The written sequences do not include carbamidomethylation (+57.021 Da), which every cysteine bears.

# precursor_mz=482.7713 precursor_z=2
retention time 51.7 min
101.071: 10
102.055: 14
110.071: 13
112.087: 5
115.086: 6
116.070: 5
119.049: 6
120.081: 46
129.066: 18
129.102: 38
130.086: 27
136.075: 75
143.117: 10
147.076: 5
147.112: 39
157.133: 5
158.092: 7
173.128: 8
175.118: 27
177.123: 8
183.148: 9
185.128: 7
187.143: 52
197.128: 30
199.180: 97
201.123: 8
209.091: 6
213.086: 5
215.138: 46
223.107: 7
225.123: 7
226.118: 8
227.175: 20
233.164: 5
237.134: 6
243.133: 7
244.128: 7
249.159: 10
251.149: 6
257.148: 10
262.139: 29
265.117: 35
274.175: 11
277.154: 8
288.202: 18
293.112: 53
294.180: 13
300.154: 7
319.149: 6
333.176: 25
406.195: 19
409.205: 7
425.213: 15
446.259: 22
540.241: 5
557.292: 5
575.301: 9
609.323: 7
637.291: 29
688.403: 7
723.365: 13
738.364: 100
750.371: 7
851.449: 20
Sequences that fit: {"IIYELADK": "almost certain, 99%"}
Theoretical neutral mass: 963.5277 Da | Mass error: +0.4 ppm | Intensity explained: 46% | Backbone bonds with an ion: 7 of 7 | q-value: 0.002 | Species: Brugia malayi | Residues the ladder does not order: none
Peak labels: 738.36 y6; 199.18 a2; 136.08 imm(Y); 147.11 y1; 129.10 y1-18; 262.14 y2; 130.09 y1-17; 333.18 y3; 446.26 y4; 851.45 y7; 227.18 b2; 406.20 int(IYE); 102.06 imm(E); 575.30 y5; 244.13 y2-18; 300.15 int(LAD); 557.29 y5-18

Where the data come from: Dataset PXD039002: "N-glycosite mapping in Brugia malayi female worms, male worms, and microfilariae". This one is from Brugia malayi. Sample details: material: microfilariae; time: microfilariae; treatment: PNGase F deglycosylation in 18O water; extract: total tryptic peptides (no enrichment). The enzyme used for digestion was trypsin. Acquired on Q Exactive with HCD.